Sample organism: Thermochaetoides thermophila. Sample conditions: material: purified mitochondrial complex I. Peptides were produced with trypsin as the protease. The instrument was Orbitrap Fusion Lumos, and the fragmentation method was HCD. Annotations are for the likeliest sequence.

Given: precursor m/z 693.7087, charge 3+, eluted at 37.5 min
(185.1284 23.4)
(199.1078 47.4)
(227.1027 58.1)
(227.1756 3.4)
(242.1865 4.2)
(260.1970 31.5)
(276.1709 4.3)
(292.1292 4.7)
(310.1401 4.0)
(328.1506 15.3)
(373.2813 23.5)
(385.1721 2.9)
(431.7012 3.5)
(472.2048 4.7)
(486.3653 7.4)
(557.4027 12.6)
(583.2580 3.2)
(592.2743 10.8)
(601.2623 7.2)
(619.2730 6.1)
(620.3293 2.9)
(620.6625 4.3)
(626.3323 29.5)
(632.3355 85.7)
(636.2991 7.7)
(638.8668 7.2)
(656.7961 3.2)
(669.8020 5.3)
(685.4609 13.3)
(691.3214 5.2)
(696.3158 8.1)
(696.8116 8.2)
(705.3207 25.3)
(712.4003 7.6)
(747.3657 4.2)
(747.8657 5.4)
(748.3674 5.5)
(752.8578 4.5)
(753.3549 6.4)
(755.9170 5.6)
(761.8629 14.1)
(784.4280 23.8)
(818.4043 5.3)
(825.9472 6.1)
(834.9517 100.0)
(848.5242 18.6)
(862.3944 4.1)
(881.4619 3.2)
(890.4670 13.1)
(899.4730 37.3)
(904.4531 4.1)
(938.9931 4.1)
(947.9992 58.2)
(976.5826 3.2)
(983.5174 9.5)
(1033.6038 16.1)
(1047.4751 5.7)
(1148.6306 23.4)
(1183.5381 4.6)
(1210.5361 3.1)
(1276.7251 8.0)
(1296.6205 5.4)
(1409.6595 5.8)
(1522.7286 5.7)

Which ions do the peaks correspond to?
y2: 260.1970
y3: 373.2813
y4: 486.3653
y5: 557.4027
y6: 685.4609
y7: 848.5242
y8: 976.5826
y9: 1033.6038
y10: 1148.6306
y11: 1276.7251
y11++: 638.8668
y12++: 712.4003
y13++: 755.9170
y14++: 784.4280
y15++: 834.9517
y16++: 899.4730
y17++: 947.9992
y17+++: 632.3355
y18++: 983.5174
b2: 185.1284
b14: 1522.7286
b14++: 761.8629
y2-H2O: 242.1865
y15-H2O++: 825.9472
y16-H2O++: 890.4670
y17-H2O++: 938.9931
b14-H2O++: 752.8578
b14-NH3++: 753.3549
PE-CO internal: 199.1078
PE internal: 227.1027
II internal: 227.1756
FK internal: 276.1709
QY internal: 292.1292
PET-H2O internal: 310.1401
PET internal: 328.1506
PETG internal: 385.1721
PETGS internal: 472.2048
PETGSF internal: 619.2730

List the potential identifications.
IAPETGSFKDGQYQAIILK - 0.99